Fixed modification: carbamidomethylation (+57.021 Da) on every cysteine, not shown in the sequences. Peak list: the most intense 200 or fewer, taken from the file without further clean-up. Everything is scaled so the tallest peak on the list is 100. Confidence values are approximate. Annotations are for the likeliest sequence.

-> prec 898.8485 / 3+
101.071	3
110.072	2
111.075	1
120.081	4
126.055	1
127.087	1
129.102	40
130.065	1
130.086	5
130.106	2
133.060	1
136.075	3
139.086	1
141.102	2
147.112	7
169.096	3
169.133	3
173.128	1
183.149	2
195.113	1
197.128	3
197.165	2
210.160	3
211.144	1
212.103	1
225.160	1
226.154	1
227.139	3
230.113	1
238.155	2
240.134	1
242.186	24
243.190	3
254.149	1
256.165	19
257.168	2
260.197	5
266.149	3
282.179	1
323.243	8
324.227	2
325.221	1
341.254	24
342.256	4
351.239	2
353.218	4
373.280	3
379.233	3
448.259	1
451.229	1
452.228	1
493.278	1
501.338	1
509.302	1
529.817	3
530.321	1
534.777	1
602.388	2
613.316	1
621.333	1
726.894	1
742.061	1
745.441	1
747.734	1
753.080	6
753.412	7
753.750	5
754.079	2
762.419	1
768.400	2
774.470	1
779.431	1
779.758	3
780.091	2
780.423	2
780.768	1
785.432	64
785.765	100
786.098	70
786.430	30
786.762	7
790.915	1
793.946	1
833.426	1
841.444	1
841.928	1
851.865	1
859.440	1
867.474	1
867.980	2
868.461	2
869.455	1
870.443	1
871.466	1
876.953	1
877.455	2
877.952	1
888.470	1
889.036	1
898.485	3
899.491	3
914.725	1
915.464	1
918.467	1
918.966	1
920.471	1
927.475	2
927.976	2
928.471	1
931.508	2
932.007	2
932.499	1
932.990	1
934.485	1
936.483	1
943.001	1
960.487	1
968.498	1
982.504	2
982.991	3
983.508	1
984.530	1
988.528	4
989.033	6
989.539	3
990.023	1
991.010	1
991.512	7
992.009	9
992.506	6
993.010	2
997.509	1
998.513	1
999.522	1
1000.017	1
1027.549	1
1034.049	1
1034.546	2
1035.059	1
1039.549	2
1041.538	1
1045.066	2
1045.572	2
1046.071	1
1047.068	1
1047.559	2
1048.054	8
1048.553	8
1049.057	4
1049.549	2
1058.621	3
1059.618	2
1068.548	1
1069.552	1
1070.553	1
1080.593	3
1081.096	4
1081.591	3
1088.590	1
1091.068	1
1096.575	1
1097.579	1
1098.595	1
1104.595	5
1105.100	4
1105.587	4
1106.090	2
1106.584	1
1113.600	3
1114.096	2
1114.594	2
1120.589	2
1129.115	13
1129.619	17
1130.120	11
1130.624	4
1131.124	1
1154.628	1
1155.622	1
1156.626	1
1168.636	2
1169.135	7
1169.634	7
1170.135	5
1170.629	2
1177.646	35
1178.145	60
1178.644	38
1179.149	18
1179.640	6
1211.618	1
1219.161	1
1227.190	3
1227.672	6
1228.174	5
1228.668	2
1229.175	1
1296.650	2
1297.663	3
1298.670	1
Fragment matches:
* 101.071 = imm(Q)
* 120.081 = imm(F)
* 129.102 = y1-H2O+
* 130.086 = y1-NH3+
* 130.106 = y1-H2O+ M+1
* 141.102 = int PA-CO
* 147.112 = y1+
* 169.096 = int PA
* 169.133 = int VP-CO
* 195.113 = int PP
* 197.128 = int VP
* 211.144 = b4-NH3++
* 212.103 = int TQ-H2O
* 225.160 = b2-NH3+
* 230.113 = int TQ
* 242.186 = b2+
* 243.190 = b2+ M+1
* 260.197 = y2+
* 266.149 = int PPA
* 282.179 = int PAI
* 323.243 = b3-H2O+
* 324.227 = b3-NH3+
* 325.221 = int KVP
* 341.254 = b3+
* 342.256 = b3+ M+1
* 351.239 = b7-H2O++
* 373.280 = y3+
* 379.233 = int PPAI
* 493.278 = int PPAIN
* 501.338 = y4+
* 529.817 = y9++
* 530.321 = y9++ M+1
* 602.388 = y5+
* 621.333 = int PPAINQ
* 774.470 = y7+
* 785.432 = y14-NH3++
* 793.946 = y14++
* 867.474 = y15++
* 867.980 = y15++ M+1
* 931.508 = y16++
* 932.007 = y16++ M+1
* 988.528 = y17++
* 989.033 = y17++ M+1
* 989.539 = y17++ M+2
* 1045.066 = y18++
* 1045.572 = y18++ M+1
* 1046.071 = y18++ M+2
* 1058.621 = y9+
* 1059.618 = y9+ M+1
* 1080.593 = y19++
* 1081.096 = y19++ M+1
* 1081.591 = y19++ M+2
* 1088.590 = b20-H2O++
* 1120.589 = y20-NH3++
* 1129.115 = y20++
* 1129.619 = y20++ M+1
* 1130.120 = y20++ M+2
* 1130.624 = y20++ M+3
* 1156.626 = y10-NH3+
* 1168.636 = y21-H2O++
* 1169.135 = y21-NH3++
* 1169.634 = y21-NH3++ M+1
* 1170.135 = y21-NH3++ M+2
* 1170.629 = y21-NH3++ M+3
* 1177.646 = y21++
* 1178.145 = y21++ M+1
* 1178.644 = y21++ M+2
* 1179.149 = y21++ M+3
* 1227.190 = y22++
Rank 1: LKVPPAINQFTQALDRQTATQLLK - 99%
Calculated monoisotopic mass: 2693.5228 Da; Precursor error: +0.3 ppm; Explained intensity: 52%; Cleavages seen: 16 of 23; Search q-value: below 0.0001; Source protein: Large ribosomal subunit protein eL8 (RPL7A, P62424); Protein positions: 74-97; Protein's organism: Homo sapiens

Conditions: This sample is of Homo sapiens origin. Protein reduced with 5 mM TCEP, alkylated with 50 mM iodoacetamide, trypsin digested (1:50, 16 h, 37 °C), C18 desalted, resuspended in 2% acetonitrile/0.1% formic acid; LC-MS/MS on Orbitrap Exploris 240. Enzymatic digestion was performed using trypsin. The fragmentation method was HCD, and the measurements were made on Orbitrap Exploris 240.